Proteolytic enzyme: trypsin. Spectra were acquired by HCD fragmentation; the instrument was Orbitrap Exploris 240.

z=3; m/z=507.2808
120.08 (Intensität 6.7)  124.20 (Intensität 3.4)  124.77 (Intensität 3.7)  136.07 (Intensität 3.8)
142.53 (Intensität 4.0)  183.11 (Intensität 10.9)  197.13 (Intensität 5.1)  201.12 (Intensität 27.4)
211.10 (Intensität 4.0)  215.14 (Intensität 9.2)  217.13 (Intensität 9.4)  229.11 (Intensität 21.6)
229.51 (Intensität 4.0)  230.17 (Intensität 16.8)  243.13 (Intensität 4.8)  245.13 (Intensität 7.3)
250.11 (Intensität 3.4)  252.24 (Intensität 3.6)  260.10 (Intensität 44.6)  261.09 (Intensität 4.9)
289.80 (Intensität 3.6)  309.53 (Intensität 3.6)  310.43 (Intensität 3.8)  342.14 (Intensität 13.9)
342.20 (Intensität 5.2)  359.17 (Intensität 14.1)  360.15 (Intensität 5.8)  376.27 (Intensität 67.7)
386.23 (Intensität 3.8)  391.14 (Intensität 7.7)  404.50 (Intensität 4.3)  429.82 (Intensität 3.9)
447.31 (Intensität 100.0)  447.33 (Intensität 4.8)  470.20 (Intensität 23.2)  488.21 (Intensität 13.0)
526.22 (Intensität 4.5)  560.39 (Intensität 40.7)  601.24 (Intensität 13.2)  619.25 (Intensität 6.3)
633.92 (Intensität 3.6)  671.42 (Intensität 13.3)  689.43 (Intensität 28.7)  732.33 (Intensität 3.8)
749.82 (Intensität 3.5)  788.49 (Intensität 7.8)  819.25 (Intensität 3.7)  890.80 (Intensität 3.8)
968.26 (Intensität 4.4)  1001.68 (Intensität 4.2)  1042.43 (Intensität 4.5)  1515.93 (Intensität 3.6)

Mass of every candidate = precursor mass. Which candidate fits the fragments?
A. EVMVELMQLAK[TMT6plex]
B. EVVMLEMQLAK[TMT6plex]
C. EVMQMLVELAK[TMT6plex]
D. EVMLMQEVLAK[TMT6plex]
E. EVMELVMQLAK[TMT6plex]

(C)

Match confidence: firm, 99%
Fragment ions: y1 = 376.27; y2 = 447.31; y3 = 560.39; y4 = 689.43; y5 = 788.49; b2 = 229.11; b3 = 360.15; b4 = 488.21; b5 = 619.25; b6 = 732.33; y4-H2O = 671.42; b2-H2O = 211.10; b3-H2O = 342.14; b4-H2O = 470.20; b5-H2O = 601.24; a2 = 201.12; EL-CO internal = 215.14; ML-CO internal = 217.13; EL internal = 243.13; ML internal = 245.13; MQ internal = 260.10; LVE internal = 342.20; VMQ internal = 359.17; MQM internal = 391.14; tag ion = 230.17